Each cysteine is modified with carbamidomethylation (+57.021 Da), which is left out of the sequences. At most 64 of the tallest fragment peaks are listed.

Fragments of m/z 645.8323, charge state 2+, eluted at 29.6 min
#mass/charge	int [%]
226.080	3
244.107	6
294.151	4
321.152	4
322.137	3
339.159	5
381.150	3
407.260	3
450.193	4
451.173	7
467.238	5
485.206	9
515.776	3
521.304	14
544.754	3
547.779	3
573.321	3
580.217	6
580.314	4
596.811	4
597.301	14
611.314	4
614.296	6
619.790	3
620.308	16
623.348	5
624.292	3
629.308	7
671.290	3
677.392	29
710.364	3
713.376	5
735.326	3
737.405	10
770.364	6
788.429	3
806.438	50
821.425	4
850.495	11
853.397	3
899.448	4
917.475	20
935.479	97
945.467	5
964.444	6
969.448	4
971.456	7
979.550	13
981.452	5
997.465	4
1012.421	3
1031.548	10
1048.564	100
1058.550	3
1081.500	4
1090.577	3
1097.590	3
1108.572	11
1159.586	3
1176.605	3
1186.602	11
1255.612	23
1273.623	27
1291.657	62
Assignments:
407.260	y3 +LFK
521.304	y4 +N
677.392	y6 +GV
806.438	y7 +E
935.479	y8 +E
1048.564	y9 +L
1176.605	y10 +Q
671.290	b6
770.364	b7 +V
788.429	y7-H2O
917.475	y8-H2O
1031.548	y9-NH3
515.776	y9-H2O²⁺
1159.586	y10-NH3
580.314	y10-NH3²⁺
226.080	b2-NH3
339.159	b3-NH3
Putative peptide: NQLEEGVNLFK
Est. probability: 99%
Modifications: none
Elemental formula: C57H91N15O19
Calculated monoisotopic mass: 1289.6616 Da
Precursor mass error: -8.9 ppm
Explained intensity: 50%
Protein: Coatomer subunit alpha (PDIGIT_LOCUS8396, A0A9W4XRX3)
Species: Periconia digitata
Measured neutral mass: 1289.650 Da
Residues the ladder does not order: L9-K11

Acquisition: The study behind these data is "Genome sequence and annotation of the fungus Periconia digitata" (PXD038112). The sample originates from Periconia digitata. Sample conditions: strain: Y3 (CNCM I-4278); material: mycelium. Enzymatic digestion was performed using trypsin. The mass spectrometer was timsTOF Pro.